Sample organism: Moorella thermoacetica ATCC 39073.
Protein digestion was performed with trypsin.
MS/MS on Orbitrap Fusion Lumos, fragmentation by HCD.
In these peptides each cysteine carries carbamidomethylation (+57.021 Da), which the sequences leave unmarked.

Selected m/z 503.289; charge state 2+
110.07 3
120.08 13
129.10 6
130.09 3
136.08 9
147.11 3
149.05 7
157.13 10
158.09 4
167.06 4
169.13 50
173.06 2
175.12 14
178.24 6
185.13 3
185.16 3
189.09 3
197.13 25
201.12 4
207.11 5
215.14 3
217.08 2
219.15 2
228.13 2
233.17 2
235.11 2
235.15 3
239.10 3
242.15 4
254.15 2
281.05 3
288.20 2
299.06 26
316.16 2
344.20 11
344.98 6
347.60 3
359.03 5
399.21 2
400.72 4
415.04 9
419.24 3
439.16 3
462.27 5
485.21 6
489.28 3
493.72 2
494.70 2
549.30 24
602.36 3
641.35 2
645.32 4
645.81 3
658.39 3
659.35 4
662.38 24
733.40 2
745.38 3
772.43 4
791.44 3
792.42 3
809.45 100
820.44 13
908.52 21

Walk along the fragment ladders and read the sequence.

In neutral form, the 2+ precursor at m/z 503.289 has a mass of 1004.563 Da.

The y series is read from the C-terminus and starts from water plus a proton (19.018):
y1 175.12: +156.10 = R
y2 288.20: +113.08 = L/I
y4 462.27: +174.07 = a gap consistent with S + S
y5 549.30: +87.03 = S
y6 662.38: +113.08 = L/I
y7 809.45: +147.07 = F
y8 908.52: +99.07 = V
Delta (MH+ - last y): 97.05 = P

b fragments, read from the N-terminus, starting with one proton (1.007):
b2 197.13: +196.12 = tentatively P + V, order unknown
b3 344.20: +147.07 = F

These steps get as far as PVFLS<174.07>LR, leaving the gaps open. Mass does not tell L from I, so L stands for either.

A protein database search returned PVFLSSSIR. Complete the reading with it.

174.07 = SS (calculated 174.064)
Peptide mass: 1004.565 Da (calculated).

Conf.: 0.99
What each peak is: 120.08 is F immonium; 158.09 is y(1)-NH3; 169.13 is a(2); 175.12 is y(1); 197.13 is b(2); 201.12 is LS internal; 288.20 is y(2); 344.20 is b(3); 462.27 is y(4); 549.30 is y(5); 662.38 is y(6); 791.44 is y(7)-H2O; 792.42 is y(7)-NH3; 809.45 is y(7); 908.52 is y(8)